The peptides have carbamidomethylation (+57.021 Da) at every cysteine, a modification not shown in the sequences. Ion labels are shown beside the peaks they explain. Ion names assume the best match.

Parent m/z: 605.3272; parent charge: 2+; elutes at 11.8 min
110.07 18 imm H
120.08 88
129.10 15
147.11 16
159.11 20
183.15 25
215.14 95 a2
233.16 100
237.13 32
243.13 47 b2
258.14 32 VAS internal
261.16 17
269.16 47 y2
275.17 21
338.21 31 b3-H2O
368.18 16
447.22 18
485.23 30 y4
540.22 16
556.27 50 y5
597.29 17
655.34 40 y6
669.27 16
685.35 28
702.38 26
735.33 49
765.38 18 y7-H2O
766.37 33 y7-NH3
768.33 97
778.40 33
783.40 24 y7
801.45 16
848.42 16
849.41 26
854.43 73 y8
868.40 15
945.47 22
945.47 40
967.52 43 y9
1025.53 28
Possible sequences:
* EILAQVASEHL (prob. 99%)
Mods: none | Chemical formula: C53H88N14O18 | Monoisotopic mass: 1208.6401 Da | Precursor mass error: -0.2 ppm | Backbone bonds with an ion: 7 of 10 | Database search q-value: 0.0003 | Observed mass: 1208.640 Da | Stretches of unproven order: E1-I2, S8-E9, H10-L11

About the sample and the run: Digestion: trypsin. Spectrometer: Orbitrap Fusion Lumos.